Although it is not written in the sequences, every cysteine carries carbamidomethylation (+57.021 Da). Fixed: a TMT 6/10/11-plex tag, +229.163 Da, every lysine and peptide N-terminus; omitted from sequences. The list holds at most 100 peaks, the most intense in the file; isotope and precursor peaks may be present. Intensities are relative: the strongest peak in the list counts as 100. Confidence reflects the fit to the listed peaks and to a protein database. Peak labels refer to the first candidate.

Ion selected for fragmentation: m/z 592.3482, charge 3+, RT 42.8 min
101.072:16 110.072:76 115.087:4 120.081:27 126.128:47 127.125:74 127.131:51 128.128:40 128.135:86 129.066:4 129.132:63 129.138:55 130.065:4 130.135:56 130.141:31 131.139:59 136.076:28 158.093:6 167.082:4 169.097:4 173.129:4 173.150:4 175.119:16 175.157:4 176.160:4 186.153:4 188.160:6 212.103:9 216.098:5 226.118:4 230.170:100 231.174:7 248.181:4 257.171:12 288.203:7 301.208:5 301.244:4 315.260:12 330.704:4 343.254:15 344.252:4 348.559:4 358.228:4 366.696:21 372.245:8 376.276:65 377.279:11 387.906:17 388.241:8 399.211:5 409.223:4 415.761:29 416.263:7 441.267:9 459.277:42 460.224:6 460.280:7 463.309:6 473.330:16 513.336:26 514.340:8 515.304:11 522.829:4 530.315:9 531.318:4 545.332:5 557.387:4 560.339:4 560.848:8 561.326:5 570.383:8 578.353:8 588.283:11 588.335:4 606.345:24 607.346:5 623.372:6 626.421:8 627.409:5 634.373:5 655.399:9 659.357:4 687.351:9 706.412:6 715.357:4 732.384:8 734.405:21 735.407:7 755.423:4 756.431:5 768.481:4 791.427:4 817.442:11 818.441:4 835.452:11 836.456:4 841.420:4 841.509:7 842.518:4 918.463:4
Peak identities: imm(Q) 101.072 | imm(H) 110.072 | imm(F) 120.081 | reporter ion 126.128 | reporter ion 127.125 | reporter ion 127.131 | reporter ion 128.128 | reporter ion 128.135 | reporter ion 129.132 | reporter ion 129.138 | reporter ion 130.135 | reporter ion 130.141 | reporter ion 131.139 | intact tag 230.170 | intact tag iso1 231.174 | y2++ 257.171 | b1 301.208 | a2 344.252 | b2 372.245 | y1 376.276 | y1 iso1 377.279 | b3-H2O 441.267 | b3 459.277 | b3 iso1 460.280 | y2 513.336 | y2 iso1 514.340 | a4 578.353 | b4-H2O 588.335 | b4 606.345 | b4 iso1 607.346 | y3 626.421 | a5 706.412 | b5 734.405 | b5 iso1 735.407 | b6-H2O 817.442 | b6-H2O iso1 818.441 | b6 835.452 | b6 iso1 836.456 | y5 841.509 | y5 iso1 842.518
Best hit: AASFQTVSQLHK (99%)
Error: +4.8 ppm
Explained intensity: 72%
Bonds covered: 10 of 11
Protein's organism: Mus musculus
Neutral mass: 1774.023 Da
Residues whose order the peaks leave open: S8-Q9

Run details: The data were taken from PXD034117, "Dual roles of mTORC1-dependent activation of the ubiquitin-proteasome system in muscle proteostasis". Material from Mus musculus was analysed. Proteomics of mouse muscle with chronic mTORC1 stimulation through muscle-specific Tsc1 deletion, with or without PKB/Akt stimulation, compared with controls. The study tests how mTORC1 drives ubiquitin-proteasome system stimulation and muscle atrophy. Recorded for this sample: material: skeletal muscle. The digestion used trypsin. Spectra were acquired on Q Exactive HF.